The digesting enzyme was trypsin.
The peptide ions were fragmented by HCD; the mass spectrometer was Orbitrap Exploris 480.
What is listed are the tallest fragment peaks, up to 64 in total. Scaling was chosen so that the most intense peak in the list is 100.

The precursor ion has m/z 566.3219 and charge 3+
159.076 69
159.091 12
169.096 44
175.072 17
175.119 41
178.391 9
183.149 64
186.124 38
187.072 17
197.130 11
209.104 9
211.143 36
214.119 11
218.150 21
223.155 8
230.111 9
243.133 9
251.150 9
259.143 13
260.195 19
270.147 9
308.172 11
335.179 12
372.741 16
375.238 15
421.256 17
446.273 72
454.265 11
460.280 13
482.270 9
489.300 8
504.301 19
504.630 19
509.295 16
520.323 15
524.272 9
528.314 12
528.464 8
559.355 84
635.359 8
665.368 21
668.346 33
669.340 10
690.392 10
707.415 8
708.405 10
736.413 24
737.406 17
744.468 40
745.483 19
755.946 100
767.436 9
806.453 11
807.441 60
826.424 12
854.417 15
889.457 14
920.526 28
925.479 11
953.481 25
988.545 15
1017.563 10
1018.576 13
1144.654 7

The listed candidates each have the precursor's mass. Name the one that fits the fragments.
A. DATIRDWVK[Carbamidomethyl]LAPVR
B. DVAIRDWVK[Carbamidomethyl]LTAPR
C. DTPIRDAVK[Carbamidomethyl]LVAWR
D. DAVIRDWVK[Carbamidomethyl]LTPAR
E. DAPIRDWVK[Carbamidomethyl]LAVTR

The answer is E, DAPIRDWVK[Carbamidomethyl]LAVTR.

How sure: probable
Interpreted peaks: a2 at 159.076 | W immonium at 159.091 | internal AP at 169.096 | y1 at 175.119 | internal PI-CO at 183.149 | b2 at 187.072 | internal PI at 211.143 | y2-NH3 at 259.143 | y6^2+ at 372.741 | y3 at 375.238 | y4 at 446.273 | internal PIRD at 482.270 | y12^3+ at 504.301 | y5 at 559.355 | b6 at 668.346 | y11^2+ at 707.415 | y6 at 744.468 | y12^2+ at 755.946 | a7 at 826.424 | b7 at 854.417 | b8 at 953.481 | y9 at 1144.654